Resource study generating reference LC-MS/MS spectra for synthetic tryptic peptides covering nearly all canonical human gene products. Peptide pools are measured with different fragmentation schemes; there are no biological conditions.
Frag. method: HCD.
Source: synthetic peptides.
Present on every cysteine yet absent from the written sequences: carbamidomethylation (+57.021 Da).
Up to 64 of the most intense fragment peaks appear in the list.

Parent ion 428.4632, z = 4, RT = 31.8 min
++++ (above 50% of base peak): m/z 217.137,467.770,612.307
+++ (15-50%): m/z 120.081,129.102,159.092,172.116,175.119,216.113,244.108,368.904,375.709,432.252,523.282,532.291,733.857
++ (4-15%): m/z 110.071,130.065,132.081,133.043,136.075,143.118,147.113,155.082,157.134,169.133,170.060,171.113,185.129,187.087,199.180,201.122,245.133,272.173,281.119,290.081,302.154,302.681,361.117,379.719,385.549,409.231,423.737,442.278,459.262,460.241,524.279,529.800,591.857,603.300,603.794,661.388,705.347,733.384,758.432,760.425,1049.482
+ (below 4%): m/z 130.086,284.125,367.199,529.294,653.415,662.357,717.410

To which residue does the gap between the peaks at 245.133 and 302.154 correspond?
A residue mass of 57.021, that of glycine (G), matches the observed gap of 57.021.

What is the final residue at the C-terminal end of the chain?
Arginine (R).

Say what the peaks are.
| m/z | ion |
|---|---|
| 175.12 | y1 +R |
| 409.23 | y3 +PH |
| 375.71 | y6++ +ARN |
| 432.25 | y7++ +I |
| 467.77 | y8++ +A |
| 532.29 | y9++ +E |
| 612.31 | y10++ +C |
| 705.35 | y11++ +W |
| 733.86 | y12++ +G |
| 245.13 | b2 +ML |
| 302.15 | b3 +G |
| 733.38 | y6-NH3 |
| 367.20 | y6-NH3++ |
| 423.74 | y7-NH3++ |
| 459.26 | y8-NH3++ |
| 603.30 | y10-H2O++ |
| 603.79 | y10-NH3++ |
| 217.14 | a2 |
| 143.12 | LG-CO internal |
| 157.13 | AI-CO internal |
| 171.11 | LG internal |
| 185.13 | AI internal |
| 216.11 | GW-CO internal |
| 244.11 | GW internal |
| 290.08 | CE internal |
| 361.12 | CEA internal |
| 110.07 | imm(H) |
| 133.04 | imm(C(cam)) |
| 159.09 | imm(W) |

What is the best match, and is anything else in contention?
MLGWCEAIARNPHR, 99%

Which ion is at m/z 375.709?
The ion y6++ gives the peak at m/z 375.709; it corresponds to the last 6 residues (ARNPHR), charge 2+.

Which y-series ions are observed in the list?
y1, y3, y6, y7, y8, y9, y10, y11 and y12.

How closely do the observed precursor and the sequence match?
-0.3 ppm, based on a calculated m/z of 428.4633.